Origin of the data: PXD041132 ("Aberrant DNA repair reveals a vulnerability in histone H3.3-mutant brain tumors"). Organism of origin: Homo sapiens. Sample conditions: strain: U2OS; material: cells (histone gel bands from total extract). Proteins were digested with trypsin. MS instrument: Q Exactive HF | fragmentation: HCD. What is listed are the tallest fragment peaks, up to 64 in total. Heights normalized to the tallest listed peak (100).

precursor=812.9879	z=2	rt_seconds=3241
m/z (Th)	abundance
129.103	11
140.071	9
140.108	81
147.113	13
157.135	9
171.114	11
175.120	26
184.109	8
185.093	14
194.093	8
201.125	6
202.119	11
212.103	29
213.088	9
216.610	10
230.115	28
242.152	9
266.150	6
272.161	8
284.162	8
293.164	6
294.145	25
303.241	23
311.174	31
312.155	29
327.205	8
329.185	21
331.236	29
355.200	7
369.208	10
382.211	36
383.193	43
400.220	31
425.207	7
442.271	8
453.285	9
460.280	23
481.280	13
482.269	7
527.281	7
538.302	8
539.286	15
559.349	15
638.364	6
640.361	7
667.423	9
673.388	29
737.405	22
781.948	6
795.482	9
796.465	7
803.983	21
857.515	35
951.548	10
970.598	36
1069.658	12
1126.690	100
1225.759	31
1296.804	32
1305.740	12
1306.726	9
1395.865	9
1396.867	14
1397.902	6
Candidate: QTVAVGVIK[Propionyl]NVEK[Propionyl]K (fairly high)
Error: +3.3 ppm | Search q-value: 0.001 | Organism: Homo sapiens | Neutral mass: 1623.961 Da | Stretches of unproven order: Q1-T2
Ions assigned: 1126.69 [y9], 383.19 [b4-NH3], 382.21 [b4-H2O], 970.60 [y7], 857.52 [y6], 1296.80 [y11], 311.17 [b3-H2O], 400.22 [b4], 1225.76 [y10], 312.16 [b3-NH3], 673.39 [y5], 212.10 [b2-H2O], 331.24 [y2], 230.12 [b2], 460.28 [y3], 803.98 [precursor-H2O++], 329.19 [b3], 539.29 [b6-NH3], 559.35 [y4], 1396.87 [y12 M+1], 147.11 [y1], 481.28 [b5-H2O], 1069.66 [y8], 129.10 [y1-H2O], 202.12 [a2], 171.11 [int(VA)], 1395.87 [y12], 213.09 [b2-NH3], 442.27 [y3-H2O], 538.30 [b6-H2O], 272.16 [int(TVA)], 327.21 [int(VAVG)], 527.28 [int(K[Propionyl]NVE)], 201.13 [int(TV)]